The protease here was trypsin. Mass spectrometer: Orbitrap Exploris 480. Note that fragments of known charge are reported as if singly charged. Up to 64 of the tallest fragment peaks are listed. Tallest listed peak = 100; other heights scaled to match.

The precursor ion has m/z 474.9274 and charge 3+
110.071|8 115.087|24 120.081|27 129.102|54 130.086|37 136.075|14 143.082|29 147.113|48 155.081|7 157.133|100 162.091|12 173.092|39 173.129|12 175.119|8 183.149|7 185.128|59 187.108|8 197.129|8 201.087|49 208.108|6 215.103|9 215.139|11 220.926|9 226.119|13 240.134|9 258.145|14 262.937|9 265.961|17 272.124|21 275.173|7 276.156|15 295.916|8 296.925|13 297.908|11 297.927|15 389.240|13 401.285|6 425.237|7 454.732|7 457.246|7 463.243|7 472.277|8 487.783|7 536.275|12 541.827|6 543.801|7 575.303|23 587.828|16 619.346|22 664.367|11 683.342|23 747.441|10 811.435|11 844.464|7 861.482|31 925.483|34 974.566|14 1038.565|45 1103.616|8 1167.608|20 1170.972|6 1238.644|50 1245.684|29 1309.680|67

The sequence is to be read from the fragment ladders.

With a charge of 3+, the precursor at m/z 474.9274 amounts to 1421.760 Da as a neutral molecule.

Reading the y ions from the C-terminus, with water plus a proton (19.018) as the start:
y1 147.113: +128.095 = K
y2 276.156: +129.043 = E
y3 389.240: +113.084 = L/I
y4 536.275: +147.035 = M(+15.99)
y5 683.342: +147.067 = F
y6 811.435: +128.093 = K
y7 925.483: +114.048 = N
y8 1038.565: +113.082 = L/I
y9 1167.608: +129.043 = E
y10 1238.644: +71.036 = A
y11 1309.680: +71.036 = A
Subtracting the last y ion from MH+: 113.09 = L/I

Result: LAAELNKFM[Oxidation]LEK, 1421.759 Da (calculated). The steps do not tell L from I, so the letters chosen there are not shown by the ladders.

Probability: 0.99
Peak assignments: [(115.087, "int(AA-28)"), (120.081, "F immonium"), (129.102, "y1-18"), (130.086, "y1-17"), (143.082, "int(AA)"), (147.113, "y1"), (157.133, "a2"), (173.092, "int(AE-28)"), (185.128, "b2"), (201.087, "int(AE)"), (258.145, "y2-18"), (272.124, "int(AAE)"), (276.156, "y2"), (389.240, "y3"), (454.732, "y7-17^2"), (463.243, "y7^2"), (472.277, "y4-64"), (536.275, "y4"), (575.303, "y9-18^2"), (619.346, "y5-64"), (683.342, "y5"), (747.441, "y6-64"), (811.435, "y6"), (861.482, "y7-64"), (925.483, "y7"), (974.566, "y8-64"), (1038.565, "y8"), (1103.616, "y9-64"), (1167.608, "y9"), (1238.644, "y10"), (1245.684, "y11-64"), (1309.680, "y11")]